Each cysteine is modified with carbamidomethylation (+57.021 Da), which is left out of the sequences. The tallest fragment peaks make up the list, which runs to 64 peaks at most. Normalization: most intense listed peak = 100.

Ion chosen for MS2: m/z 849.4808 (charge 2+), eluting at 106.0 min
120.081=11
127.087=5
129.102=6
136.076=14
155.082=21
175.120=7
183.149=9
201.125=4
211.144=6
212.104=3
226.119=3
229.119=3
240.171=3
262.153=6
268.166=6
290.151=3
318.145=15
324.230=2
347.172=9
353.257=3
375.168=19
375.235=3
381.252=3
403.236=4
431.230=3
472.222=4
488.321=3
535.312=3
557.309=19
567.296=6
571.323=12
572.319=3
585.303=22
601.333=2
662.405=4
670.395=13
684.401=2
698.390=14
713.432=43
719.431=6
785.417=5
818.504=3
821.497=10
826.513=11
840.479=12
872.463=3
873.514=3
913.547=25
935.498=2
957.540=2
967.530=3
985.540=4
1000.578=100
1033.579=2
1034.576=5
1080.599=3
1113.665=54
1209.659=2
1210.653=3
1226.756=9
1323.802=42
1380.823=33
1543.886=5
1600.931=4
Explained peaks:
y1: 175.120
y2: 262.153
y3: 375.235
y4: 488.321
y6: 713.432
y7: 826.513
y8: 913.547
y9: 1000.578
y10: 1113.665
y11: 1226.756
y12: 1323.802
y12++: 662.405
y13: 1380.823
y14: 1543.886
b2: 155.082
b3: 318.145
b4: 375.168
b5: 472.222
b6: 585.303
b7: 698.390
b8: 785.417
b9: 872.463
b10: 985.540
b12: 1210.653
b6-H2O: 567.296
b10-H2O: 967.530
a2: 127.087
a3: 290.151
a4: 347.172
a6: 557.309
a7: 670.395
a10: 957.540
precursor-H2O++: 840.479
internal-PI-CO: 183.149
internal-IS: 201.125
internal-PI: 211.144
internal-PQ: 226.119
internal-GPI: 268.166
internal-PII: 324.230
internal-GPII: 381.252
internal-YGPI: 431.230
immonium Y: 136.076
Call: PGYGPIISSLPQLLSR
Probability correct: 99%
Chemical formula: C78H128N20O22 | Cleavages seen: 13 of 15 | From protein: Cleavage and polyadenylation specificity factor subunit 5 (NUDT21, O43809) | Measured neutral mass: 1696.947 Da | Specificity: one end was not made by the enzyme

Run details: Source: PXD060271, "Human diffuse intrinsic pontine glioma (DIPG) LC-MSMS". The analysed material came from Homo sapiens. Recorded for this sample: material: cells; extract: anti-Flag immunoprecipitation. Proteolysis was carried out with trypsin. Spectra were recorded on Q Exactive HF using HCD fragmentation.